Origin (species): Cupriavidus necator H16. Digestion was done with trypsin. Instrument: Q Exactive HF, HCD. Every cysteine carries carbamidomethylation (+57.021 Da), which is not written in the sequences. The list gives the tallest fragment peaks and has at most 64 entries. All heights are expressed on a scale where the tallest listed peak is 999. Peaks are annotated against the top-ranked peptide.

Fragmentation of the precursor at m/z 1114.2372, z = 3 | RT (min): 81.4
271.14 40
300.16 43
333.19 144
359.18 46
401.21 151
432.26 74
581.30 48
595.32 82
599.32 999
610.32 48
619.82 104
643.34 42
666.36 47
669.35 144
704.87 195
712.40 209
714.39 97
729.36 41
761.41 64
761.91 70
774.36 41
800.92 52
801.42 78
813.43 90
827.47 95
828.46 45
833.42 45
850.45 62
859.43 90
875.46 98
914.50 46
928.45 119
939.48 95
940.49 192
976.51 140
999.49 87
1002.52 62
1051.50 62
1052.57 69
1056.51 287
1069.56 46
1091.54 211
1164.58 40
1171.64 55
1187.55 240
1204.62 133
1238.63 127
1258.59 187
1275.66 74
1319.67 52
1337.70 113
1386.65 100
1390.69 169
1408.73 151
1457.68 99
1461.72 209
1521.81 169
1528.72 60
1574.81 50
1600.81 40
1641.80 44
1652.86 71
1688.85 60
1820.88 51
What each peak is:
333.19	y3
432.26	y4
595.32	y5
666.36	y6
813.43	y7
928.45	y8
999.49	y9
1056.51	y10
1187.55	y11
1258.59	y12
1386.65	y13
1457.68	y14
1528.72	y15
1641.80	y16
643.34	b6
714.39	b7
827.47	b8
914.50	b9
1171.64	b12
1600.81	b17
271.14	internal-AAQ
300.16	internal-EAV
Best hit: IFDGPIALSGSIATGEAVLAAQAMGADFAYVGTR
Est. probability: 0.99
Other contenders: none close
Mods: none; Theoretical neutral mass: 3339.6809 Da; Bonds covered: 20 of 33; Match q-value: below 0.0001; Protein: Nitronate monooxygenase (nppD, Q0KEX7); Protein positions: 178-211; Taxon: Cupriavidus necator; Order not shown by the fragments: I1-I6, G10-I12, A13-A17, G32-R34